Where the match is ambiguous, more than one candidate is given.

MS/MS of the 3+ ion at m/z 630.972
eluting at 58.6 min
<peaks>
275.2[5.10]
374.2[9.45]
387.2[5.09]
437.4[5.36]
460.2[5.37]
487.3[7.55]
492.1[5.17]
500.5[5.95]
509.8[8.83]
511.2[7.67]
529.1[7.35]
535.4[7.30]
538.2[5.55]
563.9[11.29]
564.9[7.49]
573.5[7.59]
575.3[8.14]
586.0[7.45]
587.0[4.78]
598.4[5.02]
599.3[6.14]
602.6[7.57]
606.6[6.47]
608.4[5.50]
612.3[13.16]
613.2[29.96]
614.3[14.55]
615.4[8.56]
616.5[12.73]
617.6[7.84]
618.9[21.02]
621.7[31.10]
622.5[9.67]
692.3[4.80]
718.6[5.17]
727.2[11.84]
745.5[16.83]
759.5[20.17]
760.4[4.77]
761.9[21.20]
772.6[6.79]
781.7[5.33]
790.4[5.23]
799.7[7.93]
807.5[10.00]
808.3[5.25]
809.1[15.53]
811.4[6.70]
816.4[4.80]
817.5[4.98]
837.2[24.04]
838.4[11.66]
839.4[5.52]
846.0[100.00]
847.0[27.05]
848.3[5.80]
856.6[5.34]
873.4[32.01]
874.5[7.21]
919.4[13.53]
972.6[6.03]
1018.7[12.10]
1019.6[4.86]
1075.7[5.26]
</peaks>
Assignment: EAEQAGADFVGAEELVQK
Conf.: firm, 99%
Mods: none | Calculated monoisotopic mass: 1889.9007 Da | Backbone bonds with an ion: 9 of 17 | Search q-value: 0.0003 | Organism: Clostridioides difficile | Precursor neutral mass: 1889.894 Da | Residues whose order the peaks leave open: E1-A2, E3-F9, Q17-K18
Peaks accounted for: 275.2 = y2, 374.2 = y3, 460.2 = b9(2+), 487.3 = y4, 509.8 = b10(2+), 598.4 = y5-18, 616.5 = y5, 745.5 = y6, 759.5 = b15(2+), 809.1 = b16(2+), 816.4 = y7, 837.2 = y16-18(2+), 846.0 = y16(2+), 919.4 = b9, 972.6 = y9, 1018.7 = b10, 1019.6 = b10 M+1, 1075.7 = b11

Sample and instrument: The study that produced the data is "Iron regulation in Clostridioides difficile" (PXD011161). The sample analysed here came from Clostridioides difficile 050-P50-2011. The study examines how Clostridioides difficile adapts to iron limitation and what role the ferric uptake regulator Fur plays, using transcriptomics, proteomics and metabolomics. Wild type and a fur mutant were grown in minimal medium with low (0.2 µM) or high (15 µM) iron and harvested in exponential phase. Digestion: trypsin. Fragmentation: CID; instrument: LTQ Orbitrap Elite. Expect fragment mass errors of up to 0.5 m/z.